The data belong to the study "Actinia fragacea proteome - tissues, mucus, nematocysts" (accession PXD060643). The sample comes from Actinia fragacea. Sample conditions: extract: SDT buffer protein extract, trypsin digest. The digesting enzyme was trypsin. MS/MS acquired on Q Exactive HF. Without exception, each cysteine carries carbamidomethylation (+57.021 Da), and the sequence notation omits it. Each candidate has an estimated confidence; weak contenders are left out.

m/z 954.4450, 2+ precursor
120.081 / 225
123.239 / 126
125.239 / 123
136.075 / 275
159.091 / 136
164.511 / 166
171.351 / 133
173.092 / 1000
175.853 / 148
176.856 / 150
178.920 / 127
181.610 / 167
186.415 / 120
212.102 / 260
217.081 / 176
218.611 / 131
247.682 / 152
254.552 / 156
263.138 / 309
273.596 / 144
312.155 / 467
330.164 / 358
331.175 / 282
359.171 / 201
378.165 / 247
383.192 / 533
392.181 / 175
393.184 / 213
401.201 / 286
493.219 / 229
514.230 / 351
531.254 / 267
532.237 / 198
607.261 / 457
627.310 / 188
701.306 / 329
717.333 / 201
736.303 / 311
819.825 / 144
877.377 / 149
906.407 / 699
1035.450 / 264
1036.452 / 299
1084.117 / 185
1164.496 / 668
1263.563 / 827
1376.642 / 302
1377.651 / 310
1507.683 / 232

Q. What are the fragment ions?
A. 493.219 = y3, 607.261 = y4, 736.303 = y5, 906.407 = y7, 1035.450 = y8, 1164.496 = y9, 1263.563 = y10, 1376.642 = y11, 1507.683 = y12, 217.081 = b2, 330.164 = b3, 401.201 = b4, 532.237 = b5, 312.155 = b3-H2O, 383.192 = b4-H2O, 514.230 = b5-H2O, 627.310 = b6-H2O, 159.091 = imm W, 1036.452 = y8+i, 1377.651 = y11+i

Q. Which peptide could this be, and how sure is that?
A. ESLAMLVEEGLENCWK - very high, 99%